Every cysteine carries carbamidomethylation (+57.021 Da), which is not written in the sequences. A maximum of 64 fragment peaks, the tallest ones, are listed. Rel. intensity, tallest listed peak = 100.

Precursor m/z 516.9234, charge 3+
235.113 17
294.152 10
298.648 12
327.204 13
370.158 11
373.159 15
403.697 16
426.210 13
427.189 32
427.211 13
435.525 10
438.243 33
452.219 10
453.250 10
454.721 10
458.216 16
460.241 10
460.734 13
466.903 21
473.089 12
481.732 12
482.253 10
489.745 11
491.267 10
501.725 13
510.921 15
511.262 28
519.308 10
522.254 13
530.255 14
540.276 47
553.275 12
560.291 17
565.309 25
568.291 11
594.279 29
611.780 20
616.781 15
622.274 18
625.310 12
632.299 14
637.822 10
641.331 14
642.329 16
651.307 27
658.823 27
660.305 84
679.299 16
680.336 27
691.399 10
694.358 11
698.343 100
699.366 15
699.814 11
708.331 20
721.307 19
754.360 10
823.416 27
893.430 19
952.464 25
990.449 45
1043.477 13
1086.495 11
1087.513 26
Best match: TKPHCNIGTIGHVD, probability 99%
Modifications: only the fixed ones | Formula: C65H105N21O21S | Intensity explained: 42% | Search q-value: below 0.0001 | Protein match: Elongation factor Tu (tufA, Q99QM0) | Protein positions: 9-22 | Species: Caulobacter vibrioides | Measured neutral mass: 1547.748 Da
Peak labels: 427.189: y4; 540.276: y5; 641.331: y6; 698.343: y7; 611.780: y11(2+); 660.305: y12(2+); 327.204: b3; 426.210: b7(2+); 454.721: b8(2+); 658.823: b12(2+); 522.254: y5-18; 680.336: y7-18; 651.307: y12-18(2+); 721.307: b6-17; 553.275: b10-17(2+); 699.366: b13-18(2+); 510.921: precursor-18(3+); 294.152: int(GHV); 622.274: int(PHCNI)

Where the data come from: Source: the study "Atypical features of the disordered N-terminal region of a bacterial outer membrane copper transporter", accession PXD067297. In terms of species, the sample is from Caulobacter vibrioides NA1000. Sample details: strain: NA1000; medium: PYE. Digestion of the proteins employed trypsin. Mass spectrometer: timsTOF Pro.